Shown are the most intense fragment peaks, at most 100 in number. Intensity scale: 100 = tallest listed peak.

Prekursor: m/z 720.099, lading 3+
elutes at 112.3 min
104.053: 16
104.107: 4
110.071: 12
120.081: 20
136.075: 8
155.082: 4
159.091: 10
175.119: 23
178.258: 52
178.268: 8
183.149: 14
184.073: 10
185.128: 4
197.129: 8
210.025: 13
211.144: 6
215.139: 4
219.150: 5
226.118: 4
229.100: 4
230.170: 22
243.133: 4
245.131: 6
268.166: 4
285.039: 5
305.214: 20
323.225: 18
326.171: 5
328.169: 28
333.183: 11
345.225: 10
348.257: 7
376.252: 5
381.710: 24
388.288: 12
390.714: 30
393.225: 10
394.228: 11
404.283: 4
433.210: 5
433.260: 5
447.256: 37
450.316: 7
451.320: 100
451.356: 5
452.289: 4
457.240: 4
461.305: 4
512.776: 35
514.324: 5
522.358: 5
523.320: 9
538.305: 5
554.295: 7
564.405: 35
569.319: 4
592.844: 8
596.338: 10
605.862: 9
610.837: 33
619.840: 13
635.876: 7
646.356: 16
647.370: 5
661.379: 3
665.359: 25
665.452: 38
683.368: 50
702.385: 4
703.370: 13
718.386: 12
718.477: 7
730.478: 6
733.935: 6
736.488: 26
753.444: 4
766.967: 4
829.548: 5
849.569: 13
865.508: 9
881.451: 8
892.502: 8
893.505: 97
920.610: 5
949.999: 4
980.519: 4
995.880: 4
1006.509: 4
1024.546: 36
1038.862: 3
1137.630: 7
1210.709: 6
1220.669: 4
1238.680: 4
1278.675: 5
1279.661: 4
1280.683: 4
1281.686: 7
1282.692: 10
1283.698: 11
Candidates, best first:
1. (tmtpro)-AGYSPIMLTALATLK(tmtpro) | 99%
Mods: a TMTpro tag on the N-terminus and a TMTpro tag on K15
Protein's organism: Mus musculus
Stretches of unproven order: G2-Y3, P5-I6
Labelled peaks:
451.320	y1
893.505	b6
683.368	b4
665.452	y3
1024.546	b7
564.405	y2
736.488	y4
665.359	b4-H2O
305.214	cleaved tag
104.053	imm M
849.569	y5
596.338	b3
865.508	a6
136.075	imm Y
348.257	a1
718.477	y4-H2O
1137.630	b8
376.252	b1
920.610	y6
1220.669	b9-H2O
1238.680	b9

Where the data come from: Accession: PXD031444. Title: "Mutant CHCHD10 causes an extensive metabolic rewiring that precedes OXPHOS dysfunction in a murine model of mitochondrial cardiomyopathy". Derived from Mus musculus. Experimental condition: material: heart. Proteins were subjected to digestion with trypsin. Setup: Orbitrap Fusion Lumos, HCD.